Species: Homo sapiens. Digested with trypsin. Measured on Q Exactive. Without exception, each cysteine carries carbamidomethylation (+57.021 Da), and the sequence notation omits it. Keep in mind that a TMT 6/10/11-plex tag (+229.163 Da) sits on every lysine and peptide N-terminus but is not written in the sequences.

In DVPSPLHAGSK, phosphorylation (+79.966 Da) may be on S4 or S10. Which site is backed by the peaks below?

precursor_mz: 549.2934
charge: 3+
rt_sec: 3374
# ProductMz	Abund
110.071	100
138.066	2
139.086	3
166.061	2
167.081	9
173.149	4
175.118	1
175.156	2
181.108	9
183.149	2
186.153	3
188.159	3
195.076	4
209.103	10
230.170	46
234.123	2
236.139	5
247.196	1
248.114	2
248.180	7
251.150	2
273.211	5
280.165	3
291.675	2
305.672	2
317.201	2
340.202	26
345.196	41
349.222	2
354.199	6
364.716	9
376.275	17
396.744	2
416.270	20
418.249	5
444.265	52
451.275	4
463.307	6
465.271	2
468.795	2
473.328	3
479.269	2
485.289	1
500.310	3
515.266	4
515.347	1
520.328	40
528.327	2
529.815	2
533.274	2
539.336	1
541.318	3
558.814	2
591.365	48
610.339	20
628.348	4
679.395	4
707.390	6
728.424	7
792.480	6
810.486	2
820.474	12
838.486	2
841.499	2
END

With the modification at S4, the peptide reads DVPS(ph)PLHAGSK. Compatible with y5²⁺ at 364.716, y3 at 520.328 and y4 at 591.365: S4. Not compatible: S10.

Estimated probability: 0.99
Peak assignments:
immonium H: 110.071
int. HA-CO: 181.108
int. HA: 209.103
cleaved tag: 230.170
int. LH: 251.150
a1: 317.201
b1: 345.196
y5²⁺: 364.716
y1: 376.275
a2: 416.270
b2: 444.265
y2: 463.307
b7-H3PO4²⁺: 479.269
y3: 520.328
b3: 541.318
y4: 591.365
b4-H3PO4: 610.339
b5-H3PO4: 707.390
y5: 728.424
b6-H3PO4: 820.474